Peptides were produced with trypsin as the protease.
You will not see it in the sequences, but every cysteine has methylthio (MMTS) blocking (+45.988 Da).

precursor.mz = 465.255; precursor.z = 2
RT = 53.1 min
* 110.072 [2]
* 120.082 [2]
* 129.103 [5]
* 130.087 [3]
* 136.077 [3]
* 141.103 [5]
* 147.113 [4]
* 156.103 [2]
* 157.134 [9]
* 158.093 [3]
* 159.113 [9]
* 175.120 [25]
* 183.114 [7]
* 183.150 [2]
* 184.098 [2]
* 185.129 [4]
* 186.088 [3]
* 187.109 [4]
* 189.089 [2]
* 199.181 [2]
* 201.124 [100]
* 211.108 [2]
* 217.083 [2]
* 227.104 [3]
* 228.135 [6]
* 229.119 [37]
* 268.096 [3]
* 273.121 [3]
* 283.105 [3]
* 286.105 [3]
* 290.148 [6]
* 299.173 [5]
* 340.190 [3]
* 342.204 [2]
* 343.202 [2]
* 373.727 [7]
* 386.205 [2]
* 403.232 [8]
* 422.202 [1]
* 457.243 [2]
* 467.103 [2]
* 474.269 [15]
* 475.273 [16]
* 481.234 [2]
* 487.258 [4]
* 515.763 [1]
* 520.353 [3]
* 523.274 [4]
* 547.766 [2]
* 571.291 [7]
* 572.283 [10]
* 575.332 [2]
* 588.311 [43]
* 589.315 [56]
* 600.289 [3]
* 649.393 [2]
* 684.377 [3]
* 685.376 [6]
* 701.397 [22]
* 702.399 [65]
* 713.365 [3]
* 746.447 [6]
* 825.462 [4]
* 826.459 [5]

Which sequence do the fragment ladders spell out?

Converting the precursor at m/z 465.255 (2+) to neutral mass gives 928.495 Da.

With water plus a proton (19.018) as the starting point, the y ladder from the C-terminus reads:
y1 175.120: +156.102 = R
y2 290.148: +115.028 = D
y3 403.232: +113.084 = L/I
y4 474.269: +71.037 = A
y5 588.311: +114.042 = N
y6 701.397: +113.086 = L/I
MH+ - last y ion: 228.11 = a gap that may be D + L/I, or E + V, or M + P, or N + N (this step gives no order)

b series, read from the N-terminus, starting from a proton (1.007):
b2 229.119: +228.112 = a gap that may be D + L/I, or E + V, or M + P (this step gives no order)
b3 342.204: +113.085 = L/I

That gives [228.112]LNALDR; these steps do not settle the rest. Each L may be isoleucine.

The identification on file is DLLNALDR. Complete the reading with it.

DL weighs 228.111, for the gap of 228.112.
Whole peptide: calculated 928.498 Da, measured 928.495.

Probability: 0.99
Fragment annotation: 157.134 -> internal AL-CO | 158.093 -> y1-NH3 | 175.120 -> y1 | 185.129 -> internal AL | 186.088 -> internal NA | 201.124 -> a2 | 211.108 -> b2-H2O | 228.135 -> internal LN | 229.119 -> b2 | 273.121 -> y2-NH3 | 290.148 -> y2 | 299.173 -> internal LNA | 342.204 -> b3 | 386.205 -> y3-NH3 | 403.232 -> y3 | 457.243 -> y4-NH3 | 474.269 -> y4 | 571.291 -> y5-NH3 | 588.311 -> y5 | 684.377 -> y6-NH3 | 701.397 -> y6